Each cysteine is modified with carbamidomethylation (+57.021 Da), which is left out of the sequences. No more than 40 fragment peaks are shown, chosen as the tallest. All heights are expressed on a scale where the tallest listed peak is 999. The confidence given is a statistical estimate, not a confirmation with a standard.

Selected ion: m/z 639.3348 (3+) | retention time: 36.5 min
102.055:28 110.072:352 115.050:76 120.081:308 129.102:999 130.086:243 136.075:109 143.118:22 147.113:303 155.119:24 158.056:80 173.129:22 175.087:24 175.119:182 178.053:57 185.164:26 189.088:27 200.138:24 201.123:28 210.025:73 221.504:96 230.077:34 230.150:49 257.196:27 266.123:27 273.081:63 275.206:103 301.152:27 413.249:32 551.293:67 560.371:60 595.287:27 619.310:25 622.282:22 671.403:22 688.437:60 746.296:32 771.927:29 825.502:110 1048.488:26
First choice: (+43.01)-NDTKEDVFVHQTAIKK
Estimated confidence: firm
Error: +1.4 ppm
Backbone bonds with an ion: 9 of 15
Ions assigned: y1 147.11, y2 275.21, y5 560.37, y6 688.44, y7 825.50, y7^2 413.25, y13^2 771.93, b1 158.06, b2 273.08, b6 746.30, y1-H2O 129.10, y1-NH3 130.09, y2-H2O 257.20, y6-NH3 671.40, int. TK 230.15, int. HQ 266.12, int. QTA 301.15, E immonium 102.06, H immonium 110.07, F immonium 120.08

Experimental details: This one is from Homo sapiens. Sample details: material: colon tissue; method: LC-MS/MS, Q Exactive HF. Enzyme: trypsin. Fragmentation | HCD.